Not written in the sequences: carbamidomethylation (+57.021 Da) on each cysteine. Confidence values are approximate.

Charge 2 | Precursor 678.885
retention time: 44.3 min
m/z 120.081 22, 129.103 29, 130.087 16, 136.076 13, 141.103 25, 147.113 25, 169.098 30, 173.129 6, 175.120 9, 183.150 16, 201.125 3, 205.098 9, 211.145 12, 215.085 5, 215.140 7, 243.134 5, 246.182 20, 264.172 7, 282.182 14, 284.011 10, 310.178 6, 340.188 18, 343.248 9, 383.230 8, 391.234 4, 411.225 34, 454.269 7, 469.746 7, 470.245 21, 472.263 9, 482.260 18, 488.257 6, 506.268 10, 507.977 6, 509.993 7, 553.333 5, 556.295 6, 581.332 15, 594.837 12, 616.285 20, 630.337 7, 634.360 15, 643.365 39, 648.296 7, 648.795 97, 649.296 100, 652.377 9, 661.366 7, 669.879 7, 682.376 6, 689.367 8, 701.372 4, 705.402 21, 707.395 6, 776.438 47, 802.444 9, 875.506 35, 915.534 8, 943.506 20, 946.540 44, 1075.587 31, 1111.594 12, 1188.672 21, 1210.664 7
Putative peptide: APLEAVAAKMEVK
P(correct): 0.99
Lower-ranked matches: n/a
Mods: none | Calculated monoisotopic mass: 1355.7483 Da | From protein: Secretoglobin family 1D member 1 (SCGB1D1, O95968) | Residues: 51-63 | Protein's organism: Homo sapiens | Observed mass: 1355.755 Da | Order not shown by the fragments: M10-E11
Fragment annotation: {"129.103": "y1-H2O", "130.087": "y1-NH3", "141.103": "a2", "147.113": "y1", "169.098": "b2", "183.150": "internal-PL-CO", "211.145": "internal-PL", "215.140": "internal-LE-CO", "243.134": "internal-LE", "246.182": "y2", "264.172": "b3-H2O", "282.182": "b3", "340.188": "internal-PLE", "383.230": "a4", "411.225": "b4", "454.269": "a5", "482.260": "b5", "488.257": "y4-H2O", "506.268": "y4", "553.333": "a6", "556.295": "b11²⁺", "581.332": "b6", "594.837": "y11²⁺", "634.360": "y5", "643.365": "y12²⁺", "652.377": "b7", "669.879": "prec-H2O²⁺", "705.402": "y6", "776.438": "y7", "875.506": "y8", "946.540": "y9", "1075.587": "y10", "1111.594": "b11", "1188.672": "y11", "1210.664": "b12"}

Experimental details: The sample was obtained from Homo sapiens. Enzyme: trypsin. Precursor fragmentation: HCD.